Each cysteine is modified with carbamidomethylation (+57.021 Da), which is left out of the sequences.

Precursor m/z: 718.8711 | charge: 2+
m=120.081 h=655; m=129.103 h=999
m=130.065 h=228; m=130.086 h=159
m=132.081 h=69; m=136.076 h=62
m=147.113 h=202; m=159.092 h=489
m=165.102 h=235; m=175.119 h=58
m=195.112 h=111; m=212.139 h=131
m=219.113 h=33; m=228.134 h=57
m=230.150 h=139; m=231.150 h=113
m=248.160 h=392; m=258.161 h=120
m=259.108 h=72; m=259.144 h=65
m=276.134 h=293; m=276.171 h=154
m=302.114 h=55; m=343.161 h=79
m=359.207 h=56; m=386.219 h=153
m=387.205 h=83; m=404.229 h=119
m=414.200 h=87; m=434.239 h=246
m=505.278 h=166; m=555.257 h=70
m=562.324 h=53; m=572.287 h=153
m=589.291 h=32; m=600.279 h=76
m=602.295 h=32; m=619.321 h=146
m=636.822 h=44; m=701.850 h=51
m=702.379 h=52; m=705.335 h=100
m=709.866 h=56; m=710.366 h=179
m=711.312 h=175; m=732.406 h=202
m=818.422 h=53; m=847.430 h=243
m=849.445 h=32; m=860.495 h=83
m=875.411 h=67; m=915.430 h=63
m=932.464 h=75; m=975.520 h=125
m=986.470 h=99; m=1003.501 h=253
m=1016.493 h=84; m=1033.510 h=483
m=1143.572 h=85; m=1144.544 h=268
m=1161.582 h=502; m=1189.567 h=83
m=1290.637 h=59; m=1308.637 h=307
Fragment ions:
147.113 → y1 +K
248.160 → y2 +T
434.239 → y3 +W
505.278 → y4 +A
619.321 → y5 +N
732.406 → y6 +L
847.430 → y7 +D
1033.510 → y8 +W
1308.637 → y10 +FQ
276.171 → b2 +KF
404.229 → b3 +Q
705.335 → b5 +WD
818.422 → b6 +L
932.464 → b7 +N
1003.501 → b8 +A
1290.637 → b10 +WT
129.103 → y1-18
130.086 → y1-17
230.150 → y2-18
602.295 → y5-17
1016.493 → y8-17
1144.544 → y9-17
258.161 → b2-18
259.144 → b2-17
386.219 → b3-18
387.205 → b3-17
915.430 → b7-17
986.470 → b8-17
709.866 → p-18^2
228.134 → LN internal
276.134 → FQ internal
302.114 → WD internal
343.161 → DLN internal
414.200 → DLNA internal
120.081 → F immonium
159.092 → W immonium
Putative peptide: KFQWDLNAWTK - near certain
Modified residues: none
Chemical formula: C69H97N17O17
Monoisotopic mass: 1435.7248 Da
Precursor mass error: +2.0 ppm
Share of listed intensity explained: 70%
Bond coverage: 10 of 10
Source protein: Transcription intermediary factor 1-beta (TRIM28, Q13263)
Position in protein: 390-400
Protein's organism: Homo sapiens
Measured neutral mass: 1435.728 Da

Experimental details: Taxonomy: Homo sapiens. The fragments were produced by HCD.